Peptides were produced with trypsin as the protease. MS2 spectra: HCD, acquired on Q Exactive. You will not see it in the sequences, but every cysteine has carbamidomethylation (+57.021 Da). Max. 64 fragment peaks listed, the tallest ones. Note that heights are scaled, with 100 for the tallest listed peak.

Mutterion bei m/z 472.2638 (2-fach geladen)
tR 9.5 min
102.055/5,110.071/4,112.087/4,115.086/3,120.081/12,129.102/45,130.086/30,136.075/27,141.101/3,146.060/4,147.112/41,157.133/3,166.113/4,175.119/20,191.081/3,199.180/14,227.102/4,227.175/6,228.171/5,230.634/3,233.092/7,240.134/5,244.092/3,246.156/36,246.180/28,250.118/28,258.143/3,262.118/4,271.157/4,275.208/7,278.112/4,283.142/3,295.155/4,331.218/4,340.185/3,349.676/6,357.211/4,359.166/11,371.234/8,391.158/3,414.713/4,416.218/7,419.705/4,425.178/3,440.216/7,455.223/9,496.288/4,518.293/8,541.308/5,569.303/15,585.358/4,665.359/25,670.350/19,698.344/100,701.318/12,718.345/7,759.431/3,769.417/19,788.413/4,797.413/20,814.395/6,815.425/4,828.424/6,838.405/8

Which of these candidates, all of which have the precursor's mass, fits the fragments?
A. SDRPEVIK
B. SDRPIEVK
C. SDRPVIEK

B, i.e. SDRPIEVK. Number of matched b and y ions: 5 for A, 9 for B and 5 for C.

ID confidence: very strong, 98%
Interpreted peaks:
  147.112 y1
  246.180 y2
  585.358 y5
  371.234 y6(2+)
  359.166 b3
  569.303 b5
  698.344 b6
  349.676 b6(2+)
  797.413 b7
  129.102 y1-H2O
  130.086 y1-NH3
  228.171 y2-H2O
  357.211 y3-H2O
  541.308 a5
  670.350 a6
  769.417 a7
  340.185 PIE internal
  496.288 RPIE internal
  102.055 imm E
  112.087 imm R-NH3